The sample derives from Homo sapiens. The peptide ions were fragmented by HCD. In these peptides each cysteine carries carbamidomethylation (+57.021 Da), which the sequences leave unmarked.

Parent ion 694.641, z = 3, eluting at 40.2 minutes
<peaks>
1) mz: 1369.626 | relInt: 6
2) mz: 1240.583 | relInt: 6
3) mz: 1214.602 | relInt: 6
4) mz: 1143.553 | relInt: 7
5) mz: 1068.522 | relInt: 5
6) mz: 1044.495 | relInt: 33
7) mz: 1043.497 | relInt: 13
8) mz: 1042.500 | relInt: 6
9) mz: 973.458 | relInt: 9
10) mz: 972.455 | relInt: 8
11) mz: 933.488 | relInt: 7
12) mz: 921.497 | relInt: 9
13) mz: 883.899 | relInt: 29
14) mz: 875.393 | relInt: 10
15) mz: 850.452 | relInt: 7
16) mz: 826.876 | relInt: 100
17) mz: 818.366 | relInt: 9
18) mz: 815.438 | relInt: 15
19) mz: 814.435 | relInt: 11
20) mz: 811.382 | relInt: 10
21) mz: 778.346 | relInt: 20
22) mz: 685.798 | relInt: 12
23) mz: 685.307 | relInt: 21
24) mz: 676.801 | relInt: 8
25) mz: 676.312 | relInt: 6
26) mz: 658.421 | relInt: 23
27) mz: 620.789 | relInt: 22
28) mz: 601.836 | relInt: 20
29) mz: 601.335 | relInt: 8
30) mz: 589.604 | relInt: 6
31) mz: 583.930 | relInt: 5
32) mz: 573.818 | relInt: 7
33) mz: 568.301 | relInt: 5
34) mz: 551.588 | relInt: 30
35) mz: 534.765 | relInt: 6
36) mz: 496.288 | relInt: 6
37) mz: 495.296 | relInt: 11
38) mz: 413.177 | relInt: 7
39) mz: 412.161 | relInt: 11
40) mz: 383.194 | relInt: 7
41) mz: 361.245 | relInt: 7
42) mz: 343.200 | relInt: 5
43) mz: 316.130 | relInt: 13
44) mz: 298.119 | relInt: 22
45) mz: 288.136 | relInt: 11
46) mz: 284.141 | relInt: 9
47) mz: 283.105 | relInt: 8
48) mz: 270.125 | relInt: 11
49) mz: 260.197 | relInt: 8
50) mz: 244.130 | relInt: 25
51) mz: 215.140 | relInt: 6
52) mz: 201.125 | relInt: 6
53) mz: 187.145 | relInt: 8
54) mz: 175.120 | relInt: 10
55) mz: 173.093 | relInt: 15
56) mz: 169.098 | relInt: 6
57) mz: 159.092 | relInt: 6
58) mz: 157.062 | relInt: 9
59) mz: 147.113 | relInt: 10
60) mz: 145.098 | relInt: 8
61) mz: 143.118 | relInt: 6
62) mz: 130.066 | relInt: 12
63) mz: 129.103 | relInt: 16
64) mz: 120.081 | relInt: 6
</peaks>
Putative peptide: EWNPWEGDEKNEQQHR
Estimated probability: 99%
Alternatives: nothing close
PTMs: none; Formula: C89H124N28O31; Share of listed intensity explained: 48%; Bond coverage: 9 of 15; Neutral mass: 2080.901 Da; Order taken from the database: E1-W2, G7-D8, E9-K10, N11-E12, Q13-H15
Peak identities:
m/z 159.09: imm W
m/z 175.12: y1
m/z 284.14: int. PW
m/z 288.14: a2
m/z 298.12: b2-H2O
m/z 316.13: b2
m/z 412.16: b3-H2O
m/z 534.77: y8++
m/z 551.59: y13+++
m/z 568.30: y4
m/z 589.60: y14+++
m/z 620.79: y10++
m/z 676.31: y11-H2O++
m/z 676.80: y11-NH3++
m/z 685.31: y11++
m/z 778.35: y12++
m/z 811.38: y6
m/z 818.37: y13-NH3++
m/z 826.88: y13++
m/z 875.39: y14-NH3++
m/z 883.90: y14++
m/z 1068.52: y8
m/z 1240.58: y10
m/z 1369.63: y11